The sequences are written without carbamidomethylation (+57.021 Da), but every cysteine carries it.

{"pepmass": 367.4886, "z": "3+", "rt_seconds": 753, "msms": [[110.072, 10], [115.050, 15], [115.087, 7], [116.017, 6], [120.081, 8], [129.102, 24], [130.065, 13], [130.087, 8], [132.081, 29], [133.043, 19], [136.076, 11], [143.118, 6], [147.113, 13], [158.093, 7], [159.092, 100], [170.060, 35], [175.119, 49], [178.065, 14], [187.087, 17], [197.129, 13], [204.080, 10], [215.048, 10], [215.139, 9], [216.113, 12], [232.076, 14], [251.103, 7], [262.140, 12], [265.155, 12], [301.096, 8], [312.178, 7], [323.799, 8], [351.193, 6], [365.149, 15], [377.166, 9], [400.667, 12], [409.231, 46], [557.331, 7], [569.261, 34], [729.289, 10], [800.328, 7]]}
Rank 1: GGWACCPHR (confident, 99%)
PTMs: only the fixed ones | Elemental formula: C45H65N17O12S2 | Mass error: -0.0 ppm | Explained intensity: 54% | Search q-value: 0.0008 | Protein match: Progranulin (PAL_GLEAN10004241, L5KTN6)
Interpreted peaks:
m/z 159.092: immonium W
m/z 175.119: y1
m/z 409.231: y3
m/z 569.261: y4
m/z 133.043: immonium C(cam)
m/z 365.149: y5^2+
m/z 115.050: b2
m/z 232.076: int(AC)
m/z 400.667: y6^2+
m/z 204.080: int(AC-28)
m/z 110.072: immonium H
m/z 729.289: y5
m/z 312.178: y2
m/z 158.093: y1-17
m/z 800.328: y6

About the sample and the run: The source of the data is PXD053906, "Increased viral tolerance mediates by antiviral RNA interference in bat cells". Sample species: Pteropus alecto. Recorded for this sample: strain: PaKi (bat kidney cell line); material: cell lysate immunoprecipitate; treatment: Sindbis virus (SINV-GFP) infection; dose: MOI 0.5; time: 24 h post infection; extract: J2 anti-dsRNA antibody pull-down. Peptides were produced with trypsin as the protease. MS2 spectra: HCD, acquired on Q Exactive HF.